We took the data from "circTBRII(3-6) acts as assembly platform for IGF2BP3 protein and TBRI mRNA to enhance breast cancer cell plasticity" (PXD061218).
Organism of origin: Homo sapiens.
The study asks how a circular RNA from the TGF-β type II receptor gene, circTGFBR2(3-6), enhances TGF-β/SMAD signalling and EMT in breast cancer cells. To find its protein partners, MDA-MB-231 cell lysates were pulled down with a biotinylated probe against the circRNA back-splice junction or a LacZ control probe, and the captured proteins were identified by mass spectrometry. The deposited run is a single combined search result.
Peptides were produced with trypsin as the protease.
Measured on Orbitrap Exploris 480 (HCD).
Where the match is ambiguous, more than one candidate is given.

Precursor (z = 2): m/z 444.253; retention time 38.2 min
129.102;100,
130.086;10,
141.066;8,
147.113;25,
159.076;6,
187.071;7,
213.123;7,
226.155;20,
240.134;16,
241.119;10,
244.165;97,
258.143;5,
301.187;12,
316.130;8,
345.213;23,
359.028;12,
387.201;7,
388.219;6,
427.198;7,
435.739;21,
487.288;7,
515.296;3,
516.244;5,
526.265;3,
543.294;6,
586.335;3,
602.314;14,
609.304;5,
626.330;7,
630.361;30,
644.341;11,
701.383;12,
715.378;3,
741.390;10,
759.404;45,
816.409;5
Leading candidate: KEWVTPK - 99%
PTMs: none; Formula: C42H66N10O11; Matched intensity: 81%; Bonds covered: 5 of 6; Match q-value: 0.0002; Protein match: Poly [ADP-ribose] polymerase 1 (PARP1, P09874); Residues: 331-337; Species: Homo sapiens; Observed mass: 886.491 Da; Order not shown by the fragments: W3-V4
Fragment matches: 147.113 is y1, 244.165 is y2, 345.213 is y3, 630.361 is y5, 759.404 is y6, 258.143 is b2, 543.294 is b4, 644.341 is b5, 741.390 is b6, 129.102 is y1-H2O, 130.086 is y1-NH3, 226.155 is y2-H2O, 240.134 is b2-H2O, 241.119 is b2-NH3, 427.198 is b3-NH3, 526.265 is b4-NH3, 626.330 is b5-H2O, 515.296 is a4, 435.739 is precursor-NH3^2, 316.130 is internal EW, 387.201 is internal WVT, 516.244 is internal EWVT